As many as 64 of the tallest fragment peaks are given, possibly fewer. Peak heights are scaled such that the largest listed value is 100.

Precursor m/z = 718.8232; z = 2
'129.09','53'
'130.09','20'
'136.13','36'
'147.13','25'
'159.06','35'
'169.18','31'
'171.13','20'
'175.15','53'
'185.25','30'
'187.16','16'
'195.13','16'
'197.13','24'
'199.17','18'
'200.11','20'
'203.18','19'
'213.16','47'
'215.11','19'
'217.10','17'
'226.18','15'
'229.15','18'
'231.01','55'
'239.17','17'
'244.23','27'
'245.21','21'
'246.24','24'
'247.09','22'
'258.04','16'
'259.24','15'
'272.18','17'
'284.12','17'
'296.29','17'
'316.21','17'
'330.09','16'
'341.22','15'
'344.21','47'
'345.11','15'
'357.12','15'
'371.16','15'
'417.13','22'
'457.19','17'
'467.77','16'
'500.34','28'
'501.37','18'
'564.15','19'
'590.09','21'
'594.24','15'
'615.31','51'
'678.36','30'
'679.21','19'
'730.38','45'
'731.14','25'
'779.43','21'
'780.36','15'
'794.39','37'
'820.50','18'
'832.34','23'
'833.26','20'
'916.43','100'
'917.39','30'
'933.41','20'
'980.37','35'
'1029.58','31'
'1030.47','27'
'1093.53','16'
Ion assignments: 175.15 [y1], 417.13 [y3], 794.39 [y6], 980.37 [y7], 1093.53 [y8], 231.01 [b2], 344.21 [b3], 457.19 [b4], 213.16 [b2-H2O], 203.18 [a2], 316.21 [a3], 159.06 [imm W]
Sequences that fit:
1) DDILWDDM(ox)LER, 99%
Molecular formula: C61H93N15O23S
Monoisotopic mass: 1435.6289 Da
Precursor mass error: +2.0 ppm
Backbone bonds with an ion: 6 of 10
Observed mass: 1435.632 Da
Order not shown by the fragments: D6-M8, L9-E10

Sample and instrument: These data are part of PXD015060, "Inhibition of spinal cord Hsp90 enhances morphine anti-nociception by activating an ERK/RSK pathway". Sample from Mus musculus. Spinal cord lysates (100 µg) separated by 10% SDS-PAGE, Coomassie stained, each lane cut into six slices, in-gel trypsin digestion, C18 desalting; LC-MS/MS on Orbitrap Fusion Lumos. Sample conditions: material: spinal cord lysate; extract: SDS-PAGE gel slice, in-gel trypsin digest. MS used: Orbitrap Fusion Lumos. Expect fragment mass errors of up to 0.5 m/z.